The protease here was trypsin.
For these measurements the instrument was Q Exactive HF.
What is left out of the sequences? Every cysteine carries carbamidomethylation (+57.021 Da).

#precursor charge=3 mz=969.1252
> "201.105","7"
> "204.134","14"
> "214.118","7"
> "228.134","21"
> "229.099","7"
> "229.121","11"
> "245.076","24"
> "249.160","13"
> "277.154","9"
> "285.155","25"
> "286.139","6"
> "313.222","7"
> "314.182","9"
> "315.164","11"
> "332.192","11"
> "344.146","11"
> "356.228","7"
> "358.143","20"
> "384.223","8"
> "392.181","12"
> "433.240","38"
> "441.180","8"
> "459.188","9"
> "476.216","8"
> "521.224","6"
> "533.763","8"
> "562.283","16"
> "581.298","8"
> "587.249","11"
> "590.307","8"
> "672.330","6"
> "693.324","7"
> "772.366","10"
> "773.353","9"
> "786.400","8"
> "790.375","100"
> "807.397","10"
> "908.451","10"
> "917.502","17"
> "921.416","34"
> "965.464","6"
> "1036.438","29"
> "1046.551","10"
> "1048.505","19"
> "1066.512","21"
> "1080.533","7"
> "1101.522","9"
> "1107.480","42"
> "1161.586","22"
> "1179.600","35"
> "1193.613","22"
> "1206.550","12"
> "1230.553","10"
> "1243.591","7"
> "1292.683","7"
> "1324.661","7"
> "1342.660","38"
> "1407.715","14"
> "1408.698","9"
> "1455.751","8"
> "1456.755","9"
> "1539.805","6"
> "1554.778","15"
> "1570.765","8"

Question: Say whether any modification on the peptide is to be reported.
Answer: No reportable modification.

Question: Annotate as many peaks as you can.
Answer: internal-MP-CO at 201.105 | y2+ at 204.134 | b3+ at 228.134 | internal-MP at 229.099 | internal-DE at 245.076 | internal-LY-CO at 249.160 | internal-LY at 277.154 | internal-VAD at 286.139 | y3-H2O+ at 314.182 | y3-NH3+ at 315.164 | y3+ at 332.192 | internal-DEV at 344.146 | internal-PME at 358.143 | internal-YID at 392.181 | y4+ at 433.240 | internal-PMET at 459.188 | internal-YIDE at 521.224 | b11++ at 533.763 | y5+ at 562.283 | b6-H2O+ at 581.298 | internal-PMETQ at 587.249 | b12++ at 590.307 | y6+ at 693.324 | y7-H2O+ at 772.366 | y7-NH3+ at 773.353 | y7+ at 790.375 | b8+ at 807.397 | b9+ at 908.451 | y8+ at 921.416 | b10+ at 965.464 | y9+ at 1036.438 | b11-H2O+ at 1048.505 | b11+ at 1066.512 | y10+ at 1107.480 | b12-H2O+ at 1161.586 | b12+ at 1179.600 | y11+ at 1206.550 | b13-H2O+ at 1324.661 | b13+ at 1342.660 | b14+ at 1455.751 | b14+ iso1 at 1456.755 | b15+ at 1570.765

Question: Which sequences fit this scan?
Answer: VGALEEAHTGTLYIDEVADMPMETQGK
Probability correct: 99%

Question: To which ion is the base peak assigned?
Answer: m/z 790.375 is y7+: the last 7 residues (PMETQGK), charge 1+.